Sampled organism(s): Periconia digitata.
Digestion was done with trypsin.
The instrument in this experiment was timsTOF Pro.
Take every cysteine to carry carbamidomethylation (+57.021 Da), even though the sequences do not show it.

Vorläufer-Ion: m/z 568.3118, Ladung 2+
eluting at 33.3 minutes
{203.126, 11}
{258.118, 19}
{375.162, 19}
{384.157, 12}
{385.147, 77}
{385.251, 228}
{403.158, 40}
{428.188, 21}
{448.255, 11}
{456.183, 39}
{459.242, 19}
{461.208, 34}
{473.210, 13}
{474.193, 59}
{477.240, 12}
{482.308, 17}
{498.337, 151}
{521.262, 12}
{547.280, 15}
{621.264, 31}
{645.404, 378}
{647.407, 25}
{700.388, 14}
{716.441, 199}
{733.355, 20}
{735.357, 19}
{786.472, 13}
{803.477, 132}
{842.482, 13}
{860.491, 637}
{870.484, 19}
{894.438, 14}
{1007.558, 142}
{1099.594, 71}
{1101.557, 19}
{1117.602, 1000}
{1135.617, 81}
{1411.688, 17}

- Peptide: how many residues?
  Residues: 10.

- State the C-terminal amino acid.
  R = arginine.

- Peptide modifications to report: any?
  None.

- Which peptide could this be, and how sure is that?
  {"QFGSAFLPLR": 0.99}

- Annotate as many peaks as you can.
  b2-H2O 258.12, y3 385.25, b4-NH3 403.16, b5-H2O 473.21, b5-NH3 474.19, y4 498.34, b6-NH3 621.26, y5 645.40, y6 716.44, b7-H2O 733.36, y7 803.48, y8-H2O 842.48, y8 860.49, y9 1007.56, prec 1135.62

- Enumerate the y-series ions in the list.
  y3, y4, y5, y6, y7, y8 and y9.